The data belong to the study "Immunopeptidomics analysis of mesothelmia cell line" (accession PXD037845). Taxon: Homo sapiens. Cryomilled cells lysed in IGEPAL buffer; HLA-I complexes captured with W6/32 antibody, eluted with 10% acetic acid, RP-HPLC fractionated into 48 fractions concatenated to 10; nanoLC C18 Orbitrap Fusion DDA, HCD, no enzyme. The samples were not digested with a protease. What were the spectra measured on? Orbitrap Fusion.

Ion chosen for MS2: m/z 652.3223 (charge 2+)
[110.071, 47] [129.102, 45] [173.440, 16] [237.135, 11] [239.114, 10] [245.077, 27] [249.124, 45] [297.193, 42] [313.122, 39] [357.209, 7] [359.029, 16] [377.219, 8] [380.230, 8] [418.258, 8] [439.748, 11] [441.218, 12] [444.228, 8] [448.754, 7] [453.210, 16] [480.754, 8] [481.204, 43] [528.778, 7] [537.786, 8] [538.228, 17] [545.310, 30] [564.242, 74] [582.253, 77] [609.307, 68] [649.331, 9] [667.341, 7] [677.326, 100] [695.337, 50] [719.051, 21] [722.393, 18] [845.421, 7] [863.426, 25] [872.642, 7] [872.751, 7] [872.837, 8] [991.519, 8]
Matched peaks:
imm H	110.071
internal VH	237.135
internal HT	239.114
b2	245.077
y2-CH4SO	249.124
internal PAK	297.193
y2	313.122
y3-CH4SO	377.219
y3	441.218
internal PAKM[+15.9949]	444.228
y8-CH4SO 2+	448.754
a4	453.210
y8 2+	480.754
b4	481.204
y5-CH4SO	545.310
b5-H2O	564.242
b5	582.253
y5	609.307
a6	667.341
b6-H2O	677.326
b6	695.337
y6	722.393
b8-H2O	845.421
b8	863.426
b9	991.519
Possible sequences:
1) DEVHTIPAKM[+15.9949]F 99%
PTMs: oxidation on M10; Chemical formula: C58H90N14O18S; Monoisotopic mass: 1302.6278 Da; Error: +1.7 ppm; Observed mass: 1302.630 Da; Residues the ladder does not order: D1-E2, P7-A8, M10-F11